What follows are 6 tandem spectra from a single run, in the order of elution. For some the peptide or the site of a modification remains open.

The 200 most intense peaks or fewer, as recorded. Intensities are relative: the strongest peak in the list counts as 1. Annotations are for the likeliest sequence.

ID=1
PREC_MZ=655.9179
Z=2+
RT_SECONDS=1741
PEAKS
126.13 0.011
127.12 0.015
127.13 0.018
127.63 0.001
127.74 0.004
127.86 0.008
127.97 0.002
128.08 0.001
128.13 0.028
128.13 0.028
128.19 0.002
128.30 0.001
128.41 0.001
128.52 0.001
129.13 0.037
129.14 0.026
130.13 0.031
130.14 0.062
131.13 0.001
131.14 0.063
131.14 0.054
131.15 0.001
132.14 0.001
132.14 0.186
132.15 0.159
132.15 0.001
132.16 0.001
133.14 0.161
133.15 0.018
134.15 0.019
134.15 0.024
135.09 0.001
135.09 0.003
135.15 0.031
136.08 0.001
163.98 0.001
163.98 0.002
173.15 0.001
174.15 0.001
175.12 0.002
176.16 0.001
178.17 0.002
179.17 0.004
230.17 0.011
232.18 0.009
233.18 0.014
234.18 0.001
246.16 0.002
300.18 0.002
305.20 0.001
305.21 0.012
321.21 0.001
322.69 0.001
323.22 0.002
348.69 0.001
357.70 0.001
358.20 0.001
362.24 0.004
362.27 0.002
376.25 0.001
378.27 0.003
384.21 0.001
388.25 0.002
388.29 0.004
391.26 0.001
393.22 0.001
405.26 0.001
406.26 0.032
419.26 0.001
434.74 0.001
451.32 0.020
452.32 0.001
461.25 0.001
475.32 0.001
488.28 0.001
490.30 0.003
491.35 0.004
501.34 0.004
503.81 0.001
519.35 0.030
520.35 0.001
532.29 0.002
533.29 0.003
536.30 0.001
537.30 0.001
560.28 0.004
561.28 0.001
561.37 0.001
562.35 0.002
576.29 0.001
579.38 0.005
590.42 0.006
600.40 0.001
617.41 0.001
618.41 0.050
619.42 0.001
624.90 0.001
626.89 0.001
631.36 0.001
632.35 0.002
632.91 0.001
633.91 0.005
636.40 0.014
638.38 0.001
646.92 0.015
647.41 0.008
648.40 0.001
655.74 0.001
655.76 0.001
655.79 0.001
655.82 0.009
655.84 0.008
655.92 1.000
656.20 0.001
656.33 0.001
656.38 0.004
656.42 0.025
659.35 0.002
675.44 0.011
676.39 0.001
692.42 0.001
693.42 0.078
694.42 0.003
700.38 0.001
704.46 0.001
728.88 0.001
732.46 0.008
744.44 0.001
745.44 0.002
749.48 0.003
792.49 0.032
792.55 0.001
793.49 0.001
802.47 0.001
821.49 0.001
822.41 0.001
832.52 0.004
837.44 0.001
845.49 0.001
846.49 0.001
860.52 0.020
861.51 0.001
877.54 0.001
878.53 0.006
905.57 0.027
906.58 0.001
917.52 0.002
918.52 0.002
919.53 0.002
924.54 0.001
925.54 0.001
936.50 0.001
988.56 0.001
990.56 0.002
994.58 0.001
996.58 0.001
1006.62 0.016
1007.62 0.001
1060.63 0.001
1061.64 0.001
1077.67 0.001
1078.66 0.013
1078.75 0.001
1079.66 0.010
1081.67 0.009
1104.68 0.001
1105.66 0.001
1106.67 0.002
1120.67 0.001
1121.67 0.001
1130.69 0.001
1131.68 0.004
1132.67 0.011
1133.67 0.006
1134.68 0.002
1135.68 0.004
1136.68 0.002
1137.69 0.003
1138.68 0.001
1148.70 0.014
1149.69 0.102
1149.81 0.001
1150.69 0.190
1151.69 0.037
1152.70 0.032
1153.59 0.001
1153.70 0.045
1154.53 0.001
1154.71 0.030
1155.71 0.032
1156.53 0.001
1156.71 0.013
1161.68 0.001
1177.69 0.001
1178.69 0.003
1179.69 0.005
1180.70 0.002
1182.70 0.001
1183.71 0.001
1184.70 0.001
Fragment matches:
mz,ion
451.32,y1
579.38,y2
636.40,y3
693.42,y4
792.49,y5
905.57,y6
406.26,b1
519.35,b2
618.41,b3
675.44,b4
732.46,b5
860.52,b6
561.37,y2-H2O
562.35,y2-NH3
676.39,y4-NH3
501.34,b2-H2O
600.40,b3-H2O
378.27,a1
491.35,a2
590.42,a3
704.46,a5
832.52,a6
646.92,parent-H2O++
647.41,parent-NH3++
655.92,parent++
305.21,intact tag
126.13,reporter ion
127.12,reporter ion
127.13,reporter ion
128.13,reporter ion
128.13,reporter ion
129.13,reporter ion
129.14,reporter ion
130.13,reporter ion
130.14,reporter ion
131.13,reporter ion
131.14,reporter ion
131.14,reporter ion
131.15,reporter ion
132.14,reporter ion
132.14,reporter ion
132.15,reporter ion
132.15,reporter ion
133.14,reporter ion
133.15,reporter ion
134.15,reporter ion
134.15,reporter ion
135.15,reporter ion
452.32,y1 iso1
520.35,b2 iso1
619.42,b3 iso1
694.42,y4 iso1
793.49,y5 iso1
861.51,b6 iso1
906.58,y6 iso1
Proposed peptide: [+304.2071]-TLVGGQK[+304.2071] - 0.99
Monoisotopic mass: 1309.8215 Da

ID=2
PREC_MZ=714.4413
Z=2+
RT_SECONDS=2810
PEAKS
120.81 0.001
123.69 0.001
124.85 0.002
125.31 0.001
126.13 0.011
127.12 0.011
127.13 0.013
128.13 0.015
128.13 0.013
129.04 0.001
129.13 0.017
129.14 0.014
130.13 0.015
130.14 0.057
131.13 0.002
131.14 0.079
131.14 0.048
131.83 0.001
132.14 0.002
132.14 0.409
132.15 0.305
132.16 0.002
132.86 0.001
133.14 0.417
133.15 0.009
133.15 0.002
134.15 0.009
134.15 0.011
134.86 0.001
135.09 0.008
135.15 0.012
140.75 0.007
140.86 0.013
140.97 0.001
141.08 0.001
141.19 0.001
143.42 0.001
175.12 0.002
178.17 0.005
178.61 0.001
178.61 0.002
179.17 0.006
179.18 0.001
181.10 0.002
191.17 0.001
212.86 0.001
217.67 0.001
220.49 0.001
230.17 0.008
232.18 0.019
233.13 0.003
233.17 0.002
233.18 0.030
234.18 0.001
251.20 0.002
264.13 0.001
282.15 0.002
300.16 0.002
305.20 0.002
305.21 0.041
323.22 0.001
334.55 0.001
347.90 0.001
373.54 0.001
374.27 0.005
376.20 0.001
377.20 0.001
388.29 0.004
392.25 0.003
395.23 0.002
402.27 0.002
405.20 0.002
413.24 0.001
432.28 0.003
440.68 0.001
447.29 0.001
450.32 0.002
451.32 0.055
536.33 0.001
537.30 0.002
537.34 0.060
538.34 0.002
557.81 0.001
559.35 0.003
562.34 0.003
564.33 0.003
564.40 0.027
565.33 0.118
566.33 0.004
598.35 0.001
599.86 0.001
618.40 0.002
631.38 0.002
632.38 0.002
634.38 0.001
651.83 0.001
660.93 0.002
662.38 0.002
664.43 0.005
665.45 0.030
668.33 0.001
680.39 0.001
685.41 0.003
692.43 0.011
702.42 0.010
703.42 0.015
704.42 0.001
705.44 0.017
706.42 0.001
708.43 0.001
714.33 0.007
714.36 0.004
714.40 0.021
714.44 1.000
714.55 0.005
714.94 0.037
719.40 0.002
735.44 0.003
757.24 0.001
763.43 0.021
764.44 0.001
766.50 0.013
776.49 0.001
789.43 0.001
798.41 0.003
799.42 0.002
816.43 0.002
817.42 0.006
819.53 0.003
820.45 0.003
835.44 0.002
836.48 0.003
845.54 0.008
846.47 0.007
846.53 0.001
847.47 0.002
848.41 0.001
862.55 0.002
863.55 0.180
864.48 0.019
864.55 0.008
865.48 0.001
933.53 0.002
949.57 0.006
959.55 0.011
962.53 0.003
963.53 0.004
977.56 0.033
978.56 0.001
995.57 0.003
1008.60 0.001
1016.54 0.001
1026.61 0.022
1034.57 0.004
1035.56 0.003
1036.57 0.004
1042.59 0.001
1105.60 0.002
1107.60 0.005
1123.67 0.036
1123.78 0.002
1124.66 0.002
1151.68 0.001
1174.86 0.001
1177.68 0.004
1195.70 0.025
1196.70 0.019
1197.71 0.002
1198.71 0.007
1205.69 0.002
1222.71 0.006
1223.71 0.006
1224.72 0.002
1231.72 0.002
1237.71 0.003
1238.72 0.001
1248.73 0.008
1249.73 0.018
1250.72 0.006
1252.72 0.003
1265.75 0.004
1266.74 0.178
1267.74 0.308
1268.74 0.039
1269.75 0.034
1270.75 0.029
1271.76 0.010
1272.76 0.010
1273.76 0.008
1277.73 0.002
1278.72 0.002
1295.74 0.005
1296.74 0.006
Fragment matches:
mz,ion
451.32,y1
564.40,y2
665.45,y3
766.50,y4
863.55,y5
432.28,y5++
1026.61,y6
402.27,b1
565.33,b2
662.38,b3
763.43,b4
864.48,b5
977.56,b6
845.54,y5-H2O
846.53,y5-NH3
1008.60,y6-H2O
846.47,b5-H2O
959.55,b6-H2O
374.27,a1
537.34,a2
735.44,a4
836.48,a5
949.57,a6
705.44,parent-H2O++
714.44,parent++
282.15,internal PTT-H2O
300.16,internal PTT
413.24,internal PTTL
305.21,intact tag
126.13,reporter ion
127.12,reporter ion
127.13,reporter ion
128.13,reporter ion
128.13,reporter ion
129.13,reporter ion
129.14,reporter ion
130.13,reporter ion
130.14,reporter ion
131.13,reporter ion
131.14,reporter ion
131.14,reporter ion
132.14,reporter ion
132.14,reporter ion
132.15,reporter ion
133.14,reporter ion
133.15,reporter ion
133.15,reporter ion
134.15,reporter ion
134.15,reporter ion
135.15,reporter ion
538.34,a2 iso1
566.33,b2 iso1
714.94,parent++ iso1
764.44,b4 iso1
847.47,b5-H2O iso1
864.55,y5 iso1
865.48,b5 iso1
978.56,b6 iso1
Proposed peptide: [+304.2071]-PYPTTLK[+304.2071] - 0.99
Monoisotopic mass: 1426.8681 Da

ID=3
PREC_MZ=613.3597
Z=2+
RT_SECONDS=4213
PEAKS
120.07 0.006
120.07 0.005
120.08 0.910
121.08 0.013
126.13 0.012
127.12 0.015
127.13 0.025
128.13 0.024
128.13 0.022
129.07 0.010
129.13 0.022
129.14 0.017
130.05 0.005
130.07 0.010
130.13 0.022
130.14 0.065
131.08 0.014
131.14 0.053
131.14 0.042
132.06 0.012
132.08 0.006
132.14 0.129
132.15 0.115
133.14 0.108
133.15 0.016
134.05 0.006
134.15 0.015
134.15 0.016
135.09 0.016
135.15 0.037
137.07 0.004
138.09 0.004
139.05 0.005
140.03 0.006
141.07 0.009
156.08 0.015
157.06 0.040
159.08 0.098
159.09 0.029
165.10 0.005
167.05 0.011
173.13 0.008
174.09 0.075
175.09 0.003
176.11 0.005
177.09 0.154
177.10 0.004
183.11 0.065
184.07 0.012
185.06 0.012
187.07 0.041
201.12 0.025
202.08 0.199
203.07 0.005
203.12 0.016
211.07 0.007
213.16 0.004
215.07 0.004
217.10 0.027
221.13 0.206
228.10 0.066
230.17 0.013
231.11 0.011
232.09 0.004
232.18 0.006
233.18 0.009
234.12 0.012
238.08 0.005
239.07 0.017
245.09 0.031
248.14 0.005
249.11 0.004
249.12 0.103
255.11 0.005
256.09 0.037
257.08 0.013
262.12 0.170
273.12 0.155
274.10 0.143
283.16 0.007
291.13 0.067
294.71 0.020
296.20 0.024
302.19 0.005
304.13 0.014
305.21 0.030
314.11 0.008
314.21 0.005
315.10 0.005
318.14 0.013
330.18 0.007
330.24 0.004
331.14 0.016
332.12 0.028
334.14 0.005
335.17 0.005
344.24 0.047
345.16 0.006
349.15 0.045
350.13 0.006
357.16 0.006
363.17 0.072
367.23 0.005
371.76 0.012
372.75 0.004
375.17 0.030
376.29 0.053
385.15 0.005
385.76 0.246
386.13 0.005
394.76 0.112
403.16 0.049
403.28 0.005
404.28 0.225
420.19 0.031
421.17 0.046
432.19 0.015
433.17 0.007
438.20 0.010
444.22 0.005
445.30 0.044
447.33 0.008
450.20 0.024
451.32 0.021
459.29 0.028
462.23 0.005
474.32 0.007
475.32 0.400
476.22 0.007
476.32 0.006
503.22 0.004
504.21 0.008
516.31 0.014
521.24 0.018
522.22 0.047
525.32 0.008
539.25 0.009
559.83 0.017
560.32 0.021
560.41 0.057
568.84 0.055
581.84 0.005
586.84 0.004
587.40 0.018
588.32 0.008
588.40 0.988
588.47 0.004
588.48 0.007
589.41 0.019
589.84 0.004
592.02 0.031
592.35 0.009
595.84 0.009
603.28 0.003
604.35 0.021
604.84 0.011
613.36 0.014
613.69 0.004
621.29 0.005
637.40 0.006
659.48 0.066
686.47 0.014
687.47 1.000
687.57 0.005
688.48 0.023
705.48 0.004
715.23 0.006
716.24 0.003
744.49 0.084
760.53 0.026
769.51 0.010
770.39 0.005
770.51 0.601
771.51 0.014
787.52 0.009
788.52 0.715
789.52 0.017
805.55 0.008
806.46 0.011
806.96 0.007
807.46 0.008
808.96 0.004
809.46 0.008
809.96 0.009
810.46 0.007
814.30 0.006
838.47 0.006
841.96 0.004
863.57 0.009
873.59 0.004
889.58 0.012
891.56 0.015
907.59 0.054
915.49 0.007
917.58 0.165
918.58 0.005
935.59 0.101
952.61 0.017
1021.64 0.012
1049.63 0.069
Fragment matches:
mz,ion
177.09,y2
291.13,y3
438.20,y4
539.25,y5
404.28,b1
475.32,b2
588.40,b3
687.47,b4
788.52,b5
935.59,b6
1049.63,b7
159.08,y2-H2O
273.12,y3-H2O
274.10,y3-NH3
420.19,y4-H2O
421.17,y4-NH3
521.24,y5-H2O
522.22,y5-NH3
621.29,y6-NH3
770.51,b5-H2O
917.58,b6-H2O
376.29,a1
447.33,a2
560.41,a3
659.48,a4
760.53,a5
907.59,a6
1021.64,a7
604.35,parent-H2O++
604.84,parent-NH3++
613.36,parent++
173.13,internal VT-CO
174.09,internal NS-CO
183.11,internal VT-H2O
184.07,internal NS-H2O
201.12,internal VT
202.08,internal NS
213.16,internal LV
221.13,internal TF-CO
231.11,internal TF-H2O
234.12,internal FN-CO
249.12,internal TF
262.12,internal FN
296.20,internal LVT-H2O
314.21,internal LVT
331.14,internal FNS-H2O
345.16,internal TFN-H2O
349.15,internal FNS
363.17,internal TFN
450.20,internal TFNS
462.23,internal VTFN
120.08,imm(F)
305.21,intact tag
126.13,reporter ion
127.12,reporter ion
127.13,reporter ion
128.13,reporter ion
128.13,reporter ion
129.13,reporter ion
129.14,reporter ion
130.13,reporter ion
130.14,reporter ion
131.14,reporter ion
131.14,reporter ion
132.14,reporter ion
132.15,reporter ion
133.14,reporter ion
133.15,reporter ion
134.15,reporter ion
134.15,reporter ion
135.15,reporter ion
121.08,imm(F) iso1
476.32,b2 iso1
589.41,b3 iso1
688.48,b4 iso1
771.51,b5-H2O iso1
789.52,b5 iso1
918.58,b6-H2O iso1
Proposed peptide: [+304.2071]-VALVTFNSA - 0.99
Monoisotopic mass: 1224.7039 Da

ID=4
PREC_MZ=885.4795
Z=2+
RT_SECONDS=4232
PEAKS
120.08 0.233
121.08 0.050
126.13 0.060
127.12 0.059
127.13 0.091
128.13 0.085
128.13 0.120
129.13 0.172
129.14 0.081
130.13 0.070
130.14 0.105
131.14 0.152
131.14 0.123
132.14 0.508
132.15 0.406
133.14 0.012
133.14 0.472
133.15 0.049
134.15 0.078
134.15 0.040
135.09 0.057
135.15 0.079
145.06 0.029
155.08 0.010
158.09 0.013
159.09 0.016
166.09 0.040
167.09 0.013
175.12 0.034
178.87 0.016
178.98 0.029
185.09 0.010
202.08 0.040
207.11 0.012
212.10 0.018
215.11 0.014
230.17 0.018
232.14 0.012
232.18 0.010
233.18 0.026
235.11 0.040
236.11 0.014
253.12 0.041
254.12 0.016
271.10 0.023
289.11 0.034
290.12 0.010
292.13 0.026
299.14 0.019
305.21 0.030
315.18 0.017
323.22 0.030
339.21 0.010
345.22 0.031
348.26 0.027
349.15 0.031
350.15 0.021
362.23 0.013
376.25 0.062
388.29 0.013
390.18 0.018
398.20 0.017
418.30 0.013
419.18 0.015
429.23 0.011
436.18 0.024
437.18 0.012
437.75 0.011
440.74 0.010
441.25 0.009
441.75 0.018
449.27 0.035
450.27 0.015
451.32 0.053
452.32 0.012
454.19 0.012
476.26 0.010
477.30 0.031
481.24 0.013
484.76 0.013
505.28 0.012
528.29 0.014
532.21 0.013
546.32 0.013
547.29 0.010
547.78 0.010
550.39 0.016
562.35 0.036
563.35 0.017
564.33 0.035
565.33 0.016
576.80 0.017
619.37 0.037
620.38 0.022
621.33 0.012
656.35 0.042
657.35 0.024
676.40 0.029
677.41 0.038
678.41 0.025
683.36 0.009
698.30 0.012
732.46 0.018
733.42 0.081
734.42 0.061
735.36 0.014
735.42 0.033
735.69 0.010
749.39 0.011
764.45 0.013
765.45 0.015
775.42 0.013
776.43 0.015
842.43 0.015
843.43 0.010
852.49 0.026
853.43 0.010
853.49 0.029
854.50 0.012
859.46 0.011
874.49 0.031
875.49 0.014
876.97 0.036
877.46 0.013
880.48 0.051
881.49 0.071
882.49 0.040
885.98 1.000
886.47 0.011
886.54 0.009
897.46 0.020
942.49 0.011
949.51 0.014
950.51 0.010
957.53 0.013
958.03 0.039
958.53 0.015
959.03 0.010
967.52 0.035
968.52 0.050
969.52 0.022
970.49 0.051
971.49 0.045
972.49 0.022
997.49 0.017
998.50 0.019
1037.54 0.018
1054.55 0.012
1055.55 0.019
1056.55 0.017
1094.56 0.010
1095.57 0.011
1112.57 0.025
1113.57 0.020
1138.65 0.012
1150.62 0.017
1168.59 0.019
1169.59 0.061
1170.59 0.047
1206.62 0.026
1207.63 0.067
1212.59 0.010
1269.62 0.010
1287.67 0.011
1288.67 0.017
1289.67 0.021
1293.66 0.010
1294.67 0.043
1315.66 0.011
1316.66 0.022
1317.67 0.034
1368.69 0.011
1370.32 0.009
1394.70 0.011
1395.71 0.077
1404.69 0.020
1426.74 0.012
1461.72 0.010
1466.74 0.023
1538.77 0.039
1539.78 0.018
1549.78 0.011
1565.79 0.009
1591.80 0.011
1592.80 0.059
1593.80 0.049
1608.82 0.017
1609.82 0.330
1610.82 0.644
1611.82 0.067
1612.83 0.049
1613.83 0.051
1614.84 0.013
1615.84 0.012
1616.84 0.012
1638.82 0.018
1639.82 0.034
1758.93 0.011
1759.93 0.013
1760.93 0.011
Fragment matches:
mz,ion
175.12,y1
232.14,y2
345.22,y3
621.33,y5
749.39,y6
1206.62,y10
1293.66,y11
1394.70,y12
376.25,b1
477.30,b2
564.33,b3
775.42,b5
874.49,b6
158.09,y1-NH3
215.11,y2-NH3
546.32,b3-H2O
348.26,a1
876.97,parent-NH3++
120.08,imm(F)
305.21,intact tag
126.13,reporter ion
127.12,reporter ion
127.13,reporter ion
128.13,reporter ion
128.13,reporter ion
129.13,reporter ion
129.14,reporter ion
130.13,reporter ion
130.14,reporter ion
131.14,reporter ion
131.14,reporter ion
132.14,reporter ion
132.15,reporter ion
133.14,reporter ion
133.14,reporter ion
133.15,reporter ion
134.15,reporter ion
134.15,reporter ion
135.15,reporter ion
121.08,imm(F) iso1
565.33,b3 iso1
875.49,b6 iso1
Proposed peptide: [+304.2071]-ATSPNVFQFELGR - 0.85
Monoisotopic mass: 1768.9433 Da

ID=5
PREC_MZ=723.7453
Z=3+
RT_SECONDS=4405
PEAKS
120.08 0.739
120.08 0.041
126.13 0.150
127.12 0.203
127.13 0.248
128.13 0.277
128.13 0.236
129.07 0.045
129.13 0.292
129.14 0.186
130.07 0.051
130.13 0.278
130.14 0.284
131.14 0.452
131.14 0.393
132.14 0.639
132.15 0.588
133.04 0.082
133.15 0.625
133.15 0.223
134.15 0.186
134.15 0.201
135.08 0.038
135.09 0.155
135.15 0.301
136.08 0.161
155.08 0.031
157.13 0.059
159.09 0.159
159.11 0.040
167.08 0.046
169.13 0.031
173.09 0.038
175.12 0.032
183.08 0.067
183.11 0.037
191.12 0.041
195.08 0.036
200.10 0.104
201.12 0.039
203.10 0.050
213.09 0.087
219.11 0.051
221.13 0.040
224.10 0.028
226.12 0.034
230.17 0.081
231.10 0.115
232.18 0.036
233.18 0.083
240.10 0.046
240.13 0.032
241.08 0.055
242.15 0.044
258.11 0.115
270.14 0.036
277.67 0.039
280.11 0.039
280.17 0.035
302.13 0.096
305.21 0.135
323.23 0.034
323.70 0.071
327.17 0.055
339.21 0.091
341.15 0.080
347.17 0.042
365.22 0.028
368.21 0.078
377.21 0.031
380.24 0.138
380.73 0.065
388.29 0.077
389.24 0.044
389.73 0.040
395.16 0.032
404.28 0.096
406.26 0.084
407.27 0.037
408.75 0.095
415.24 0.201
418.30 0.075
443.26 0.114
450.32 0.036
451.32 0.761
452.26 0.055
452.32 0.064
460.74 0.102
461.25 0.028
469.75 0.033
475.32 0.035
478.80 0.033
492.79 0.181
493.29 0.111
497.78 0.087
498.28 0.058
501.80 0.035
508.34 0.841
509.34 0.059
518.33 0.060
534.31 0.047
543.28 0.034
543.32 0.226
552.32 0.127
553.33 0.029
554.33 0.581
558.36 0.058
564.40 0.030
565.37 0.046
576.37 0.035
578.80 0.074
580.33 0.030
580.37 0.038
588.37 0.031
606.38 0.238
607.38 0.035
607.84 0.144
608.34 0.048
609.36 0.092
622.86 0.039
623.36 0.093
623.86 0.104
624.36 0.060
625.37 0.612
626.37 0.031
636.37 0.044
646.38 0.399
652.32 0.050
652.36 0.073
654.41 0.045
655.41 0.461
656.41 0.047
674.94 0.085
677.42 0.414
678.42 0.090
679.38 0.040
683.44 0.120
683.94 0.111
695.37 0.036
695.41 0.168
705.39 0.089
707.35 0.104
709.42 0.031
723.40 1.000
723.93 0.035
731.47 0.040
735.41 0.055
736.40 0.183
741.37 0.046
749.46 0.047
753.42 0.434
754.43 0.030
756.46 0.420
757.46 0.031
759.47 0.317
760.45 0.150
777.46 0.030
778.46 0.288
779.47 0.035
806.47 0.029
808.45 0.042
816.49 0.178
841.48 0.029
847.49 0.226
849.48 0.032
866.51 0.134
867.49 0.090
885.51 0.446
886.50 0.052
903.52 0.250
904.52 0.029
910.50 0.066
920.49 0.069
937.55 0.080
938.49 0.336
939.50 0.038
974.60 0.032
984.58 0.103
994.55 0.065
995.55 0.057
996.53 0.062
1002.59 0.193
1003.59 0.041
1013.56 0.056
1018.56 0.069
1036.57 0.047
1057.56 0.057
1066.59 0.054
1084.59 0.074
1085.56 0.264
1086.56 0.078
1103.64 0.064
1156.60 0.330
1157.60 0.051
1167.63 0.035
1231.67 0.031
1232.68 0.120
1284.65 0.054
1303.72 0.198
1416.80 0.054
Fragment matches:
mz,ion
451.32,y1
554.33,y2
277.67,y2++
625.37,y3
753.42,y4
377.21,y4++
866.51,y5
937.55,y6
1066.59,y7
1167.63,y8
404.28,b1
518.33,b2
646.38,b3
759.47,b4
816.49,b5
903.52,b6
1002.59,b7
1103.64,b8
1232.68,b9
1303.72,b10
1416.80,b11
735.41,y4-H2O
736.40,y4-NH3
849.48,y5-NH3
885.51,b6-H2O
984.58,b7-H2O
731.47,a4
974.60,a7
302.13,internal TEA
305.21,intact tag
126.13,reporter ion
127.12,reporter ion
127.13,reporter ion
128.13,reporter ion
128.13,reporter ion
129.13,reporter ion
129.14,reporter ion
130.13,reporter ion
130.14,reporter ion
131.14,reporter ion
131.14,reporter ion
132.14,reporter ion
132.15,reporter ion
133.15,reporter ion
133.15,reporter ion
134.15,reporter ion
134.15,reporter ion
135.15,reporter ion
452.32,y1 iso1
626.37,y3 iso1
754.43,y4 iso1
886.50,b6-H2O iso1
904.52,b6 iso1
1003.59,b7 iso1
Proposed peptide: [+304.2071]-VNQIGSVTEAIQACK[+304.2071] - 0.99
Monoisotopic mass: 2168.2120 Da

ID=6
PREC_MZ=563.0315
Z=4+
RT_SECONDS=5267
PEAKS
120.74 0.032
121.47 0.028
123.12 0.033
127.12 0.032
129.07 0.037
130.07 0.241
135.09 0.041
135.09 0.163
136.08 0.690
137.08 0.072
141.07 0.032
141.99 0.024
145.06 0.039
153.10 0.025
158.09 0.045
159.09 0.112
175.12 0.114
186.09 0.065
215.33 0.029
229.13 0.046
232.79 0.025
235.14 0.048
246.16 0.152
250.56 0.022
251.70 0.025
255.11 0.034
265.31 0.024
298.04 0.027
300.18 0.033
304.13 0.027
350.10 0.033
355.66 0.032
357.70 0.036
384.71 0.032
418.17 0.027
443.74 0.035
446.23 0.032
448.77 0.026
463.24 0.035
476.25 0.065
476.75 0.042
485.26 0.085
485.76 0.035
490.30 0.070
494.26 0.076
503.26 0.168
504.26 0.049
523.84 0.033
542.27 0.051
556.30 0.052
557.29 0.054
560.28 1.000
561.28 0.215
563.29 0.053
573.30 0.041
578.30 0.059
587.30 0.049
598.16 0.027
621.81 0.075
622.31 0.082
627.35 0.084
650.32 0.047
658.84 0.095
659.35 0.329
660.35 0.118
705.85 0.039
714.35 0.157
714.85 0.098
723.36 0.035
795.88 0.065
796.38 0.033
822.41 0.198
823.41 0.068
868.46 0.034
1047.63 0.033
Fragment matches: none
Proposed peptide: unknown

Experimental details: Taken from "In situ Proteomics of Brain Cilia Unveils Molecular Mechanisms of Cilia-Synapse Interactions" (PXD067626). Source organism: Mus musculus. The sample: extract: streptavidin-enriched biotinylated proteins; fraction: fraction 9. Digested with trypsin. Which fragmentation method? HCD.